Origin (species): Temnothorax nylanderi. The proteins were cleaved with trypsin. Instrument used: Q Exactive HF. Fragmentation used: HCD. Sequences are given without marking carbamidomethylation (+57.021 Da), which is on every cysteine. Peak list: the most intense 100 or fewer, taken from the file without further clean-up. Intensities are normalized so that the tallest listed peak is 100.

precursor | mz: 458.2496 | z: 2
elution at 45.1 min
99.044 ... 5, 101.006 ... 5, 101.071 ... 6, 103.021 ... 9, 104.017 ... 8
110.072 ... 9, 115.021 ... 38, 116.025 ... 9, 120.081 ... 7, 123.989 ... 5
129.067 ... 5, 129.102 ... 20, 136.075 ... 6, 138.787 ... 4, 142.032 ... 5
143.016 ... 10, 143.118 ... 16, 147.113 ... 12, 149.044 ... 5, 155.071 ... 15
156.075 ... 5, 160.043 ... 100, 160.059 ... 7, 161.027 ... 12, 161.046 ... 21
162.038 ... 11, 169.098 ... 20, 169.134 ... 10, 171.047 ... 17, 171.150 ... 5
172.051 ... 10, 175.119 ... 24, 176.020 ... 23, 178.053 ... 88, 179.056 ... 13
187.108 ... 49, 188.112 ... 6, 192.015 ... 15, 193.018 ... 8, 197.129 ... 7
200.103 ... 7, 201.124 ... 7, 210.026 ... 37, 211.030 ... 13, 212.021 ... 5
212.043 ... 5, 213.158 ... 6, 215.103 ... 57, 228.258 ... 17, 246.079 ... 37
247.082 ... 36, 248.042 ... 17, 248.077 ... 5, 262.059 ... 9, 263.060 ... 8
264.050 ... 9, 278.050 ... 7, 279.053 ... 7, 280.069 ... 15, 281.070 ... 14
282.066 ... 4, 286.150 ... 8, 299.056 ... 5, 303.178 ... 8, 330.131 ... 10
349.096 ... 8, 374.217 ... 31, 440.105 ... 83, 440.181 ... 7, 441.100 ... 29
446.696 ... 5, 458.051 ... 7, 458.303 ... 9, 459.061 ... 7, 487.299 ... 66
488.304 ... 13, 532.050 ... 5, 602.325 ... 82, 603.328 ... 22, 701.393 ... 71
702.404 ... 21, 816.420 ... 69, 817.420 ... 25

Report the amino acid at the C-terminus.
R = arginine.

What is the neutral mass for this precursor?
914.485 Da, the result of (m/z minus 1.00728) times 2.

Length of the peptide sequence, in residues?
8 residues in total.

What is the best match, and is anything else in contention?
VDVDLAQR (high)

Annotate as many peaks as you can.
y5 at 602.325, y6 at 701.393, y7 at 816.420, y4 at 487.299, b2 at 215.103, a2 at 187.108, y3 at 374.217, y7 13C at 817.420, y1 at 175.119, y5 13C at 603.328, y4 13C at 488.304, DVD internal at 330.131, y2-NH3 at 286.150, y2 at 303.178, a2 13C at 188.112, Imm-Q at 101.071

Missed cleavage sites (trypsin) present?
None present.

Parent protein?
Catalase (LOC112461037, A0A6J1QHI9, Temnothorax curvispinosus), residues 486 to 493 (shared; other genes: 1).

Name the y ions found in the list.
y1, y2, y3, y4, y5, y6 and y7.